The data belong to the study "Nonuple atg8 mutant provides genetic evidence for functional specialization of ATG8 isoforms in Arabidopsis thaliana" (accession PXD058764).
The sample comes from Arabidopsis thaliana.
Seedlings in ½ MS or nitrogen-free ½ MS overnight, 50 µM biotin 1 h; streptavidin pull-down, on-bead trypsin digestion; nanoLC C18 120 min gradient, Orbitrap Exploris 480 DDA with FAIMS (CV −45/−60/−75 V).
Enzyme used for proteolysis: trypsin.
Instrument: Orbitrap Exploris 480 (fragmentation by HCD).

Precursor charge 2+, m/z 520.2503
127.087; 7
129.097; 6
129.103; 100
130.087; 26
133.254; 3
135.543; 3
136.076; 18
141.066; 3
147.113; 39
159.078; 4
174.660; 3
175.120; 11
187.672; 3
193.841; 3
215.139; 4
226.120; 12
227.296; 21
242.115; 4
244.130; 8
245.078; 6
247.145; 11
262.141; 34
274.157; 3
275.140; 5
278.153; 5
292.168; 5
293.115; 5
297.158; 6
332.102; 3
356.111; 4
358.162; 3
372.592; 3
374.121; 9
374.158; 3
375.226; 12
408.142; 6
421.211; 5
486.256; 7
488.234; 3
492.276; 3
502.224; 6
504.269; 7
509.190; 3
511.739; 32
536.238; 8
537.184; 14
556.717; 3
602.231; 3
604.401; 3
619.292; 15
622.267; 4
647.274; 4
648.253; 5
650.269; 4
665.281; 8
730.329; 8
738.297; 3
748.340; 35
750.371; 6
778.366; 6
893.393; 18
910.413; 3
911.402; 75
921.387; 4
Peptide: KYEDEIN(deam)K
Assignment confidence: firm, 99%
Chemical formula: C45H70N10O18 | Calculated mass: 1038.4870 Da | Explained intensity: 77%
Identified fragments:
mz,ion
129.103,y1-H2O
130.087,y1-NH3
136.076,imm Y
147.113,y1
244.130,y2-H2O
245.078,ED internal
262.141,y2
274.157,b2-H2O
275.140,b2-NH3
292.168,b2
293.115,YE internal
356.111,EDE-H2O internal
358.162,DEI internal
374.121,EDE internal
375.226,y3
408.142,YED internal
421.211,b3
486.256,y4-H2O
504.269,y4
511.739,prec-NH3++
536.238,b4
537.184,YEDE internal
619.292,y5
647.274,b5-H2O
648.253,b5-NH3
665.281,b5
730.329,y6-H2O
748.340,y6
750.371,a6
778.366,b6
893.393,b7
911.402,y7